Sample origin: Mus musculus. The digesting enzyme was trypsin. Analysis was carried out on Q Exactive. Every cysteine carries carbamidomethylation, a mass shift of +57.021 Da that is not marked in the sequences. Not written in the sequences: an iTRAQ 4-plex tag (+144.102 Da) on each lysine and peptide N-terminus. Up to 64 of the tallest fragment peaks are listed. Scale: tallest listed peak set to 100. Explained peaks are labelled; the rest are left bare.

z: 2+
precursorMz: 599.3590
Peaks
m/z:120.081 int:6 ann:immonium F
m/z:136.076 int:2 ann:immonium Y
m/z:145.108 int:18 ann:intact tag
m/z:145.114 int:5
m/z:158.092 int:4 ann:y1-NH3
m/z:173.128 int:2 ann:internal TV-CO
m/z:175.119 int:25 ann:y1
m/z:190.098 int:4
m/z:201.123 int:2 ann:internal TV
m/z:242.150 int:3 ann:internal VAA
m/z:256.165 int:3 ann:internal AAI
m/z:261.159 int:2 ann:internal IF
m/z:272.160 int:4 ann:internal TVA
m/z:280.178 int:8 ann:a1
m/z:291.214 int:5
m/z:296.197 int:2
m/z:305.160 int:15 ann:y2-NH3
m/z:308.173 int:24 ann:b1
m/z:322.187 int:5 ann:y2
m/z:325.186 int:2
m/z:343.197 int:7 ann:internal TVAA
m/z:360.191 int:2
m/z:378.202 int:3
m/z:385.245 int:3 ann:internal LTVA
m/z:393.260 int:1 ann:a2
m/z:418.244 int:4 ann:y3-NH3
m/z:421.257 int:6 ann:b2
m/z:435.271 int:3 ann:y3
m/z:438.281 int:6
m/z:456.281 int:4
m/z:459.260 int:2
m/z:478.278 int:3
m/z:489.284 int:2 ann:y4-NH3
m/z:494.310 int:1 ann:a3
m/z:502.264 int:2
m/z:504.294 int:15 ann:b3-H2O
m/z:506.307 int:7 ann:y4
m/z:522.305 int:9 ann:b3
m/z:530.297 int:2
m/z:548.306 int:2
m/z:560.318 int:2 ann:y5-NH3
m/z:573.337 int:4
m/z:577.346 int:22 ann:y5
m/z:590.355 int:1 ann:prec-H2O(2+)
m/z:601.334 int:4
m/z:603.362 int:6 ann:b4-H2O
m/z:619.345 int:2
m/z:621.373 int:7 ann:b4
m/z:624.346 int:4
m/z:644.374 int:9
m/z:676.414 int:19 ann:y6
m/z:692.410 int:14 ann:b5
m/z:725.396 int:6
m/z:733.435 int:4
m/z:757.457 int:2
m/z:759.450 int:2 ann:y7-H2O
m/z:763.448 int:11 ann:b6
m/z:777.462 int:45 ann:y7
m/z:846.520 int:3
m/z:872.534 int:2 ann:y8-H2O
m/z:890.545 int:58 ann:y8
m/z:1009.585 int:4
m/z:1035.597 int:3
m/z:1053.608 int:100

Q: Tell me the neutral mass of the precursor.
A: By the relation M = (m/z − 1.00728) × 2, M is 1196.703 Da.

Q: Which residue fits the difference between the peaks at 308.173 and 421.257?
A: The interval measures 113.084 and matches leucine or isoleucine (L/I), residue mass 113.084.

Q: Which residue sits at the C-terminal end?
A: Arginine, i.e. R.

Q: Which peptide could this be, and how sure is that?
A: YLTVAAIFR [almost certain]

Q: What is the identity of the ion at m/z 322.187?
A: Peak m/z 322.187 -> y2: the last 2 residues (FR), charge 1+.